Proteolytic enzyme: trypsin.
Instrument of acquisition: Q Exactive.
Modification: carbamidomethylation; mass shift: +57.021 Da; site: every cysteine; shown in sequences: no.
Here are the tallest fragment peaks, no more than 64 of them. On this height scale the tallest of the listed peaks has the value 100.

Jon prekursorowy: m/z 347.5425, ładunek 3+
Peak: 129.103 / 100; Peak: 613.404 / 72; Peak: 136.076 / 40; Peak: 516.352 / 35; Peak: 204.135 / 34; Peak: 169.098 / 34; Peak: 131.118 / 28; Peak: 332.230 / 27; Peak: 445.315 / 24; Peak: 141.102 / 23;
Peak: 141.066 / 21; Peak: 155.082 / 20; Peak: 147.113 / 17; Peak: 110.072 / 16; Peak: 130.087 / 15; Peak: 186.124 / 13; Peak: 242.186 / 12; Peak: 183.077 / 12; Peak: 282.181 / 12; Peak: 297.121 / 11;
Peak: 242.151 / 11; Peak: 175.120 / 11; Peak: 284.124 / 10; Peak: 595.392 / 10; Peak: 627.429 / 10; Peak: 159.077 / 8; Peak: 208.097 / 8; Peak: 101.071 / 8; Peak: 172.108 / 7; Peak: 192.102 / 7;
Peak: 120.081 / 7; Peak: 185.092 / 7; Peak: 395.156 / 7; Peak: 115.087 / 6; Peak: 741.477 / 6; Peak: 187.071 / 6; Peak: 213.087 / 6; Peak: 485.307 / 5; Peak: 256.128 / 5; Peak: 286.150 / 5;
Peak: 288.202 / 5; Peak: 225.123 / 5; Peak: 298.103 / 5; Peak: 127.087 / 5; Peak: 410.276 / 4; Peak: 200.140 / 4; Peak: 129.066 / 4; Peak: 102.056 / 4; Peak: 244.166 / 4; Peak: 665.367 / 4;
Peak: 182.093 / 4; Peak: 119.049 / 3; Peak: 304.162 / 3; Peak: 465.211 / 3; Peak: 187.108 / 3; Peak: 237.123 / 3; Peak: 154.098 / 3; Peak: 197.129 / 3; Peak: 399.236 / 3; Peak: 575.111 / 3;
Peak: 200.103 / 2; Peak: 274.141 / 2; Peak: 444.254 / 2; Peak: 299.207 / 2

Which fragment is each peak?
imm(Q) (101.07), y1-H2O (129.10), y1-NH3 (130.09), y1 (147.11), y2-H2O (186.12), y2-NH3 (187.11), y2 (204.14), b2-NH3 (225.12), b2 (242.15), internal PAL (282.18), internal ADP (284.12), internal LKG (299.21), y3 (332.23), internal PALK (410.28), y4 (445.32), y5 (516.35), y6 (613.40)

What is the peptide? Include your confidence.
  LQADPALKGK, probability 0.99

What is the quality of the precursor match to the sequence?
The error is +3.0 ppm, given a calculated m/z of 347.5415.